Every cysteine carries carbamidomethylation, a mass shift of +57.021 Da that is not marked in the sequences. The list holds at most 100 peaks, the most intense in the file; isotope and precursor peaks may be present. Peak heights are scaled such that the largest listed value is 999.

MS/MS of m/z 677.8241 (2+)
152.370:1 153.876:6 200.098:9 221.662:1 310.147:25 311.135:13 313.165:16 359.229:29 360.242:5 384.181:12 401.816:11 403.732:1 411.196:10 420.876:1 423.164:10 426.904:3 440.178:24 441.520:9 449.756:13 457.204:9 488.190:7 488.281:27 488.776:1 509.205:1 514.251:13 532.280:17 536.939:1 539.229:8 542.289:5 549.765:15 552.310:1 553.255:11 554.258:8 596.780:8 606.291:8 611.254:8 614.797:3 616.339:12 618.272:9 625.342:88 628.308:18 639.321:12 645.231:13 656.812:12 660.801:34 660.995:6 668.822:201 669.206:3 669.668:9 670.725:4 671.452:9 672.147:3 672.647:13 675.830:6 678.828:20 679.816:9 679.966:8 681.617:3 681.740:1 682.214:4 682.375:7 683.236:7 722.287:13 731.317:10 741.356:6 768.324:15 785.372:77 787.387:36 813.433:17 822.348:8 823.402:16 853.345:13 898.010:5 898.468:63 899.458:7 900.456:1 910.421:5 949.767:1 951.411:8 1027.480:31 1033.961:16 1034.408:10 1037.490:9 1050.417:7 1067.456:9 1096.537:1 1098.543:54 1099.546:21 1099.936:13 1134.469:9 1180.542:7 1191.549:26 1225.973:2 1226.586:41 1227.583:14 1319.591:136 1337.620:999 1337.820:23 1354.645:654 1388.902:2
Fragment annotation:
prec+	1354.645
prec-H2O++	668.822
y5+	625.342
y6+	785.372
y7+	898.468
y9+	1098.543
y10+	1226.586
y8+	1027.480
y4+	488.281
b3-H2O+	310.147
b4-NH3+	440.178
y9+ 13C	1099.546
y9++	549.765
y10+ 13C	1227.583
b3-NH3+	311.135
y8++	514.251
y6-H2O++	384.181
b5-NH3+	553.255
b4+	457.204
b9+	1067.456
b5-NH3+ 13C	554.258
b9-NH3+	1050.417
b10+	1180.542
ID: QQAELCHEALR
Estimated probability: 0.99
Modified residues: only the fixed ones
Chemical formula: C55H91N19O19S
Monoisotopic mass: 1353.6459 Da
Matched intensity: 44%
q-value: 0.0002
Protein: Nuclear pore protein (PDIGIT_LOCUS13760, A0A9W4XTZ0)
Residues: 876-886
Protein's organism: Periconia digitata
Measured neutral mass: 1353.634 Da
Stretches of unproven order: E8-A9

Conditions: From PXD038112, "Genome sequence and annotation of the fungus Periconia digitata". This sample is of Periconia digitata origin. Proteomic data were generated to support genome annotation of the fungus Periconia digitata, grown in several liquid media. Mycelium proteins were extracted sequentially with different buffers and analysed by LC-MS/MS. The sample: strain: Y3 (CNCM I-4278); material: mycelium. Digestion protease: trypsin. Data were collected on timsTOF Pro.